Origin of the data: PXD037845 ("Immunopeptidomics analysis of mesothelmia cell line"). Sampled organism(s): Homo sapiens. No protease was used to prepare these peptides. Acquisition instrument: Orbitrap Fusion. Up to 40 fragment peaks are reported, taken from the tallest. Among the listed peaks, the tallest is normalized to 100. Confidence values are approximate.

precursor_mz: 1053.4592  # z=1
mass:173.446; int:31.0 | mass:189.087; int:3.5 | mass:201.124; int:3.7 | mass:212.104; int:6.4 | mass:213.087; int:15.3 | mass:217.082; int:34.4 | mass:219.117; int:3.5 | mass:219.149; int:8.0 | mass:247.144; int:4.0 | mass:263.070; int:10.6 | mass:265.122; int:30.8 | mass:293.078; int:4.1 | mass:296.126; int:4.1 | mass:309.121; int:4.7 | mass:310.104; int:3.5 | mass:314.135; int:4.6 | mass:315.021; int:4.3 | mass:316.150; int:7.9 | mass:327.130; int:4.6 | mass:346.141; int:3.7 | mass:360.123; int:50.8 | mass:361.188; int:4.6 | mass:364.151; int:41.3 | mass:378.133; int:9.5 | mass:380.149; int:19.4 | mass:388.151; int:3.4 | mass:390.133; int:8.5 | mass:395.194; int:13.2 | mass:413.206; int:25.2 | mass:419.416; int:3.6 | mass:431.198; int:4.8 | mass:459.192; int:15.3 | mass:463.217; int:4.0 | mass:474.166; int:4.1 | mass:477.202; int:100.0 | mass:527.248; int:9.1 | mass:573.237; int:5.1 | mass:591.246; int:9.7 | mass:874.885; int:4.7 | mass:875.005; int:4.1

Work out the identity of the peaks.
  189.087 a2
  201.124 y2-CH4SO
  212.104 internal NP
  213.087 internal PD
  217.082 b2
  219.149 internal FV-CO
  247.144 internal FV
  263.070 internal DM(+15.99)
  265.122 y2
  316.150 y3-CH4SO
  327.130 internal NPD
  360.123 internal PDM(+15.99)
  361.188 internal FVN
  364.151 b3
  380.149 y3
  413.206 y4-CH4SO
  459.192 y4-H2O
  463.217 b4
  474.166 internal NPDM(+15.99)
  477.202 y4
  527.248 y5-CH4SO
  573.237 y5-H2O
  591.246 y5

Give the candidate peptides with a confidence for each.
1. SEFVNPDM(+15.99)V (confidence 0.99)

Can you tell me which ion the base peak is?
The peak at m/z 477.202 is y4: the last 4 residues (PDMV), charge 1+.

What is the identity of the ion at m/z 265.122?
The peak at m/z 265.122 is the ion y2, which here means the last 2 residues (MV), charge 1+.

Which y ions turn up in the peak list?
y2, y3, y4 and y5.